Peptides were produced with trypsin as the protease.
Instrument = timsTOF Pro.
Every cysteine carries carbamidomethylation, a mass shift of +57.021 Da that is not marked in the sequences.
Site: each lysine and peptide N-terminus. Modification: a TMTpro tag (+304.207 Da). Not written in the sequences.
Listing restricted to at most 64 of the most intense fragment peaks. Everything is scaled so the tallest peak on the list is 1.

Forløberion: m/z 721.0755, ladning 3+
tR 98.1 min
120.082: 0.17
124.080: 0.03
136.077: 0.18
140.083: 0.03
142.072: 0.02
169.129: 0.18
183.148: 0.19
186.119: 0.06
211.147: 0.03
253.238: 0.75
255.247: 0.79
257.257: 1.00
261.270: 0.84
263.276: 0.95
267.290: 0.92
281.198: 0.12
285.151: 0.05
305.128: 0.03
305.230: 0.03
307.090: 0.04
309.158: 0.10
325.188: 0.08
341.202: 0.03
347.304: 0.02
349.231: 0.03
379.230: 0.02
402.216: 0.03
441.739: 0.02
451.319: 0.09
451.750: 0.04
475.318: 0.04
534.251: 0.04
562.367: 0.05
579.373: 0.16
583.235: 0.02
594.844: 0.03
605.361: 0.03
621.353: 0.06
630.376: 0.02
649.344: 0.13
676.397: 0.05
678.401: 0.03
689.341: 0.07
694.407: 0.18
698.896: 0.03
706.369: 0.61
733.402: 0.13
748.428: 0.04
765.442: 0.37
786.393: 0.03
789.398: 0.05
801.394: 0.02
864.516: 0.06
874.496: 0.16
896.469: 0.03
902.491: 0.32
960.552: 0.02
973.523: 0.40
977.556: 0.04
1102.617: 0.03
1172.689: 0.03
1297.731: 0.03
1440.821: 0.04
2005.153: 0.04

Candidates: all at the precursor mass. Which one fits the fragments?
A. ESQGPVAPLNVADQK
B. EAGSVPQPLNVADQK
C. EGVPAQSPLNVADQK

Which one? A, ESQGPVAPLNVADQK.

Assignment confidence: 99%
Fragment ions: 451.32: y1; 579.37: y2; 694.41: y3; 765.44: y4; 864.52: y5; 594.84: y8 2+; 630.38: y9 2+; 649.34: b3; 706.37: b4; 902.49: b6; 973.52: b7; 1297.73: b10; 676.40: y3-H2O; 748.43: y4-NH3; 960.55: y6-H2O; 689.34: b4-NH3; 786.39: b5-NH3; 621.35: a3; 874.50: a6; 325.19: internal-PLN